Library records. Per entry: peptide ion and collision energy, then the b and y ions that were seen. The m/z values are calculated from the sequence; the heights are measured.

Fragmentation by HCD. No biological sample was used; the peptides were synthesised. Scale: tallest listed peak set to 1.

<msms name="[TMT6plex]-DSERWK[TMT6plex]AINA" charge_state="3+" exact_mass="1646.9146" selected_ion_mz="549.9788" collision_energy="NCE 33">
<mz_values>159.095 204.098 317.182 345.197 359.190 388.219 432.229 452.230 561.272 608.854 630.859 652.370 666.377 717.373 722.919 931.556</mz_values>
<intensity_values>0.44 0.51 0.05 1.00 0.60 0.02 0.15 0.05 0.36 0.16 0.07 0.78 0.07 0.05 0.05 0.10</intensity_values>
<annotation>"Imm-W" "y2" "y3" "b1" "b4²⁺" "y4" "b2" "b5²⁺" "b3" "y8²⁺" "b6²⁺" "y9²⁺" "b7²⁺" "b4" "b8²⁺" "y6"</annotation>
</msms>

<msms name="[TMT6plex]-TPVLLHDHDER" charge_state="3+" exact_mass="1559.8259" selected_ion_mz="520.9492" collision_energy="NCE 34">
<mz_values>175.119 304.162 331.218 404.670 419.188 445.787 461.212 503.300 527.339 556.247 615.815 629.343 640.423 671.274 753.507 808.333 921.417</mz_values>
<intensity_values>0.25 1.00 0.22 0.51 0.07 0.04 0.07 0.23 0.68 0.39 0.04 0.56 0.76 0.49 0.51 0.39 0.11</intensity_values>
<annotation>"y1" "y2" "b1" "y6²⁺" "y3" "b6²⁺" "y7²⁺" "b7²⁺" "b3" "y4" "y10²⁺" "b9²⁺" "b4" "y5" "b5" "y6" "y7"</annotation>
</msms>

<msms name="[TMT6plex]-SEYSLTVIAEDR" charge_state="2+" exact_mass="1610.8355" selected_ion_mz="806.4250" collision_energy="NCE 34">
<mz_values>175.119 290.146 317.202 446.245 603.310 609.308 696.340 803.426 809.424 910.472 916.510 1003.542 1009.540 1122.624 1166.605 1295.648 1322.704 1437.731</mz_values>
<intensity_values>1.00 0.51 0.20 0.46 0.14 0.14 0.24 0.18 0.20 0.28 0.09 0.16 0.28 0.24 0.30 0.07 0.14 0.19</intensity_values>
<annotation>"y1" "y2" "b1" "b2" "y5" "b3" "b4" "y7" "b5" "b6" "y8" "y9" "b7" "b8" "y10" "y11" "b10" "b11"</annotation>
</msms>

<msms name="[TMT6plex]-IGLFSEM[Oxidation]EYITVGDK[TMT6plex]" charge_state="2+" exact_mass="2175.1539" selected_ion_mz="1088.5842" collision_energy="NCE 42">
<mz_values>343.254 376.276 400.276 491.303 513.360 548.324 647.393 660.428 747.460 748.440 861.524 876.503 1024.588 1152.581 1153.630</mz_values>
<intensity_values>0.46 1.00 0.71 0.13 0.52 0.41 0.19 0.29 0.20 0.26 0.06 0.25 0.06 0.02 0.03</intensity_values>
<annotation>"b1" "y1" "b2" "y2" "b3" "y3" "y4" "b4" "b5" "y5" "y6" "b6" "y7" "b8" "y8"</annotation>
</msms>

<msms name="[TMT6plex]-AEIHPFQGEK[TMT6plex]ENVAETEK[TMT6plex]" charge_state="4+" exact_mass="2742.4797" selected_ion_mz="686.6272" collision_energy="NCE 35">
<mz_values>301.207 340.700 376.276 389.226 430.250 462.761 505.318 526.790 543.334 575.651 606.366 613.665 646.688 670.367 680.393 688.705 713.381 735.409 753.432 790.078 806.446 846.464 905.514 910.494 919.994 969.528 984.028 1019.557 1032.554 1148.600</mz_values>
<intensity_values>0.13 0.35 0.47 0.12 0.62 0.12 0.19 0.09 1.00 0.06 0.40 0.21 0.10 0.07 0.94 0.10 0.04 0.34 0.10 0.04 0.49 0.40 0.06 0.37 0.06 0.06 0.15 0.07 0.28 0.07</intensity_values>
<annotation>"b1" "b4²⁺" "y1" "b5²⁺" "b2" "b6²⁺" "y2" "b7²⁺" "b3" "b11³⁺" "y3" "b12³⁺" "b13³⁺" "b14³⁺" "b4" "y14³⁺" "b15³⁺" "y4" "y9²⁺" "b17³⁺" "y5" "y11²⁺" "y6" "y12²⁺" "b12²⁺" "b13²⁺" "y13²⁺" "y7" "y14²⁺" "y8"</annotation>
</msms>

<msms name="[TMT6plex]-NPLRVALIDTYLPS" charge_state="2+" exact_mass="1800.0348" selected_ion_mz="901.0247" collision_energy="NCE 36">
<mz_values>203.103 316.187 344.213 497.324 553.866 611.379 661.903 710.451 743.435 799.977 880.557 993.641 1106.725 1221.752 1322.799 1457.836 1485.863 1598.947</mz_values>
<intensity_values>0.99 0.06 0.14 0.06 0.10 1.00 0.91 0.02 0.85 0.28 0.02 0.04 0.03 0.18 0.08 0.10 0.08 0.05</intensity_values>
<annotation>"y2" "y3" "b1" "b7²⁺" "b8²⁺" "b9²⁺" "b10²⁺" "b4" "b11²⁺" "b12²⁺" "b6" "b7" "b8" "b9" "b10" "y13" "b11" "b12"</annotation>
</msms>